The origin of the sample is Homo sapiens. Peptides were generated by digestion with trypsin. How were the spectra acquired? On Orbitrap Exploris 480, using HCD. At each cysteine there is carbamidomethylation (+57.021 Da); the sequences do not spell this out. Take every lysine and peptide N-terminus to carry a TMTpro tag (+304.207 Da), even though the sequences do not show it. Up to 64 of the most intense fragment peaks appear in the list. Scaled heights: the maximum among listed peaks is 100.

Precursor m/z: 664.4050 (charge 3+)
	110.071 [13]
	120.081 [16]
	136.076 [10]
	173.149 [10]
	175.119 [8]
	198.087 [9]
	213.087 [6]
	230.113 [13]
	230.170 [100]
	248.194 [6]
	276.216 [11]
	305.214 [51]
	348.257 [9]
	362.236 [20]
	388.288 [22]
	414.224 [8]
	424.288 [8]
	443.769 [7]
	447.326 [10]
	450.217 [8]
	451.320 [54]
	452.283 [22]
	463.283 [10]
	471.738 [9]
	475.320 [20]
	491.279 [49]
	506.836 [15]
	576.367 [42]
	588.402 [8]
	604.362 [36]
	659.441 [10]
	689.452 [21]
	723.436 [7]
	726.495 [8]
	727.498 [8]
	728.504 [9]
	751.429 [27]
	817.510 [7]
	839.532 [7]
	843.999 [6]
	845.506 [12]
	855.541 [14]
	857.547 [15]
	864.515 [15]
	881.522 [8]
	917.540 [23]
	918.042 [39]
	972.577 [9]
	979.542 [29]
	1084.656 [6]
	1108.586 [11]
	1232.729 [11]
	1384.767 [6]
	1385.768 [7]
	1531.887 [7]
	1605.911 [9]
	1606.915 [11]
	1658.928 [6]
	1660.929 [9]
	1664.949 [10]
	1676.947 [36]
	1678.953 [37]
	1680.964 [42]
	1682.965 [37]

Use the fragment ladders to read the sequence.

Precursor m/z = 664.4050, charge = 3+, neutral mass = 1990.193 Da.

From the N-terminus, the b series, with one proton (1.007) as its origin:
b1 362.236: +361.229 = G with the terminal +304.21
b2 491.279: +129.043 = E
b3 604.362: +113.083 = L/I
b4 751.429: +147.067 = F
b5 864.515: +113.086 = L/I
b6 979.542: +115.027 = D
b7 1108.586: +129.044 = E
Taking water and the last b ion from MH+ leaves 864.60 = possibly K(+304.21) + K(+304.21)

The steps fix GELFLDE(864.60 Da), where a mass stands for residues that they leave open. Mass does not tell L from I, so L stands for either.

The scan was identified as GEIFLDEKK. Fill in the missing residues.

864.60 = K[TMTpro]K[TMTpro] (calculated 864.604)
Peptide mass: 1990.192 Da (calculated).

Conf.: 99%
Matched peaks: 120.081 (F immonium), 305.214 (intact tag), 362.236 (b1), 451.320 (y1), 463.283 (a2), 491.279 (b2), 506.836 (y3^2+), 576.367 (a3), 604.362 (b3), 723.436 (a4), 751.429 (b4), 864.515 (b5), 979.542 (b6), 1108.586 (b7)